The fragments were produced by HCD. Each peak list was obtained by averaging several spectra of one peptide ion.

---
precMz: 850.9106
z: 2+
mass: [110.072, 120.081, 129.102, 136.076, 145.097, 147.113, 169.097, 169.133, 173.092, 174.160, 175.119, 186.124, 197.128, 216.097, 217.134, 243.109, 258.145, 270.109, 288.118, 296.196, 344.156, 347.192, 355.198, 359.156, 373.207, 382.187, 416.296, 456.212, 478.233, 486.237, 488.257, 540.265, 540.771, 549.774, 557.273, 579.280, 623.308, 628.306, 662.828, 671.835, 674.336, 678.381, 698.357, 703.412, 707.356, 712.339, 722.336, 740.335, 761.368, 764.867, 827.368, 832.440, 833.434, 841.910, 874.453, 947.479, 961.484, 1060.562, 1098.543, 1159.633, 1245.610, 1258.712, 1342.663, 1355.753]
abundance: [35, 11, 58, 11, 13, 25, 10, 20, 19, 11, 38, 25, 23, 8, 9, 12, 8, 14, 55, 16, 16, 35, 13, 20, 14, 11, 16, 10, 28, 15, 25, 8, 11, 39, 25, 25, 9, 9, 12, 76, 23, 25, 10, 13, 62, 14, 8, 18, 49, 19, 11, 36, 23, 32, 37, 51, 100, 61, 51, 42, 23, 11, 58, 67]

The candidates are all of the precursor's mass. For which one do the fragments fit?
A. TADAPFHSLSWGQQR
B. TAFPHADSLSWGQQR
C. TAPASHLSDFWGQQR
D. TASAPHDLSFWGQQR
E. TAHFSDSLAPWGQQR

A, namely TADAPFHSLSWGQQR.

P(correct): 99%
Peak assignments: 175.119 y1 | 488.257 y4 | 674.336 y5 | 761.368 y6 | 874.453 y7 | 961.484 y8 | 1098.543 y9 | 549.774 y9^2 | 1245.610 y10 | 623.308 y10^2 | 1342.663 y11 | 671.835 y11^2 | 707.356 y12^2 | 764.867 y13^2 | 173.092 b2 | 288.118 b3 | 359.156 b4 | 456.212 b5 | 740.335 b7 | 827.368 b8 | 540.771 y9-H2O^2 | 662.828 y11-H2O^2 | 270.109 b3-H2O | 145.097 a2 | 712.339 a7 | 841.910 precursor-H2O^2 | 169.097 int. AP | 382.187 int. PFH | 110.072 Imm-H | 120.081 Imm-F